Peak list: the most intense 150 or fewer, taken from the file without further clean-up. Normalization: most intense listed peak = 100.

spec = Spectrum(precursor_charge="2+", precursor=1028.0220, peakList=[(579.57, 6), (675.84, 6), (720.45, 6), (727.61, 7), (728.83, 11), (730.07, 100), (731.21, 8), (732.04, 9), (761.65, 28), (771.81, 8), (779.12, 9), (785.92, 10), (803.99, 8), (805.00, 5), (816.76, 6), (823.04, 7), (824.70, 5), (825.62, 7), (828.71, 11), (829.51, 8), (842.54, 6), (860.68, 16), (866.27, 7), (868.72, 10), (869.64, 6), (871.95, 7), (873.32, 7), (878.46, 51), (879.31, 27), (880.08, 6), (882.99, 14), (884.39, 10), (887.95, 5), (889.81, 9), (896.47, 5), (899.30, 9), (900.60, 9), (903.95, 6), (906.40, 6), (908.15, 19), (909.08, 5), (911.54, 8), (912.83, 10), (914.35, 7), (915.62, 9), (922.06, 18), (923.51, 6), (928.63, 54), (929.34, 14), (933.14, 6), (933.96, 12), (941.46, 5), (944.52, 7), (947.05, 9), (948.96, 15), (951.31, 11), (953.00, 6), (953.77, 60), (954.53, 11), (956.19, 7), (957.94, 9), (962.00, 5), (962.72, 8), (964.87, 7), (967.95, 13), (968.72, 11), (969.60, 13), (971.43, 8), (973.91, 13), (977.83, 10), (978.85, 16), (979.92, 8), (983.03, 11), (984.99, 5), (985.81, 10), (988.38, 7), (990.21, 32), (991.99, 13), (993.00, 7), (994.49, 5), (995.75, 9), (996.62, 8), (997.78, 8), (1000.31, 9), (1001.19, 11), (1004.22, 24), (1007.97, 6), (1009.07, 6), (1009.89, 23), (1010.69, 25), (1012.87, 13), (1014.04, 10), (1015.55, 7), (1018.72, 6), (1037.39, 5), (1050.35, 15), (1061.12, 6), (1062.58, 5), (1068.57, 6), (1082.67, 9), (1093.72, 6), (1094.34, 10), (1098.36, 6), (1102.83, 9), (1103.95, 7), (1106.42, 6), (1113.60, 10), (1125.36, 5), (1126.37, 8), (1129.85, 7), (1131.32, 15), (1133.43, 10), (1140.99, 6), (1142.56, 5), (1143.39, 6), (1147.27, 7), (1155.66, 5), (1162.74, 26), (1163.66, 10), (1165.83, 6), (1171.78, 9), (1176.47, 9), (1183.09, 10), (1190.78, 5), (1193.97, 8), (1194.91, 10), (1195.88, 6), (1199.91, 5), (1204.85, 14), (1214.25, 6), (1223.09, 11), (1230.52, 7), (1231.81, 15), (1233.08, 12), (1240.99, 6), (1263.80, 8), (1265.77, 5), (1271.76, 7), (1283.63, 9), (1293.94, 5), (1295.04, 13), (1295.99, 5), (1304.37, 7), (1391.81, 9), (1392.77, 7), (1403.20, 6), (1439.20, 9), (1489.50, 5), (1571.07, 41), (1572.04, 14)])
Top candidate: LLEEPEIEEIVN(deam)GIEAEK (0.35); else other (0.65)
Observed mass: 2054.029 Da
Fragment assignments: 761.65 (y7); 824.70 (b7); 860.68 (y8); 953.77 (b8); 1082.67 (b9); 1102.83 (y10); 1103.95 (y10 M+1); 1195.88 (b10); 1231.81 (y11); 1571.07 (y14); 1572.04 (y14 M+1)

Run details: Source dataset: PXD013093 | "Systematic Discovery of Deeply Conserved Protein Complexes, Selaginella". The biological material was derived from Selaginella moellendorffii. Experimental condition: run type: fraction series; material: green tissue; extract: native protein extract, size exclusion chromatography; fraction: SEC fraction 06. The protease here was trypsin. Recorded on Orbitrap Fusion Lumos. Fragment m/z values are accurate only to about 0.5.